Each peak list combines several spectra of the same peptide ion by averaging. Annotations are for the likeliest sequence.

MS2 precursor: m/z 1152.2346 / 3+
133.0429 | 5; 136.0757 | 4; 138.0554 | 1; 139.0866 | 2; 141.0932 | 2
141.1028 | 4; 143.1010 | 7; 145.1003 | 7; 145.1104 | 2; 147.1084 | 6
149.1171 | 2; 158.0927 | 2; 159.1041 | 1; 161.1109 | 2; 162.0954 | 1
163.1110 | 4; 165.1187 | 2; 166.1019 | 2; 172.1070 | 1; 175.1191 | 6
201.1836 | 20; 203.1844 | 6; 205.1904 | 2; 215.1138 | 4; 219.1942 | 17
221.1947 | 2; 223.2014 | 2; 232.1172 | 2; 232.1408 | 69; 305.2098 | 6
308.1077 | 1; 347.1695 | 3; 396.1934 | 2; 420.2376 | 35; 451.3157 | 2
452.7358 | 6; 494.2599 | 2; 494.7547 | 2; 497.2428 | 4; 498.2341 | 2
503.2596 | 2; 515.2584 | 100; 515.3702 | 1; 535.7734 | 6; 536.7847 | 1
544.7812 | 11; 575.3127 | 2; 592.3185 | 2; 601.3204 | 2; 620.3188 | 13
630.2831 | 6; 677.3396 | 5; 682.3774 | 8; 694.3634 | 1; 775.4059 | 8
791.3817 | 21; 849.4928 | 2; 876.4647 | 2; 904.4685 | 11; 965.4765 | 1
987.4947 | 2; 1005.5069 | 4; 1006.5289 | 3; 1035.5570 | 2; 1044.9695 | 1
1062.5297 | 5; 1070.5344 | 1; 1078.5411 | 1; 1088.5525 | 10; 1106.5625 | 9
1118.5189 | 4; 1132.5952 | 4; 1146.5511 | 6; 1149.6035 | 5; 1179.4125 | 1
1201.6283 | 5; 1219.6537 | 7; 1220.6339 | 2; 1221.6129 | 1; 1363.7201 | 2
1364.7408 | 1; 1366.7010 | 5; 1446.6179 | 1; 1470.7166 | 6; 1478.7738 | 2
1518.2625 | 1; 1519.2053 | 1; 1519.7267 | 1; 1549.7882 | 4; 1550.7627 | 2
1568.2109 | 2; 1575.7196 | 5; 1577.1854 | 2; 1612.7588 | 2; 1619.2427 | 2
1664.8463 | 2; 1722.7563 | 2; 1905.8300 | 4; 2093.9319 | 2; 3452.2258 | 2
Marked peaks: 133.0429 = C(cam) immonium; 136.0757 = Y immonium; 158.0927 = y1-NH3; 175.1191 = y1; 215.1138 = y2-NH3; 232.1408 = y2; 305.2098 = tag ion; 308.1077 = internal-FC(+57.02); 347.1695 = y3; 420.2376 = b1; 497.2428 = y5-H2O; 498.2341 = y5-NH3; 515.2584 = y5; 575.3127 = y8^2; 592.3185 = a3; 620.3188 = b3; 630.2831 = y6; 677.3396 = b4; 682.3774 = y10^2; 775.4059 = y12^2; 791.3817 = b5; 876.4647 = a6; 904.4685 = b6; 987.4947 = b7-H2O; 1005.5069 = b7; 1044.9695 = y16^2; 1088.5525 = b8-H2O; 1106.5625 = b8; 1118.5189 = y17^2; 1132.5952 = y8-NH3; 1146.5511 = parent-NH3^3; 1149.6035 = y8; 1201.6283 = b9-H2O; 1219.6537 = b9; 1363.7201 = y10; 1364.7408 = y10 isotope; 1366.7010 = b10; 1470.7166 = b21^2; 1478.7738 = y11; 1518.2625 = y25^2; 1549.7882 = y12; 1664.8463 = y13
First choice: (+304.21)-DAEGNITTIFC(+57.02)TYDADTLSK(+304.21)DPADGR, firm
Mods: an iTRAQ 8-plex tag on the N-terminus, carbamidomethylation on C11 and an iTRAQ 8-plex tag on K20
Chemical formula: C133[13C]14H232N38[15N]2O53S
From protein: Glutamine--tRNA ligase (glnS, P00962)
Order not shown by the fragments: A2-E3, C11-Y13, T17-L18, S19-K20, P22-A23

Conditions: The sample was prepared from Escherichia coli. Fragmentation: HCD.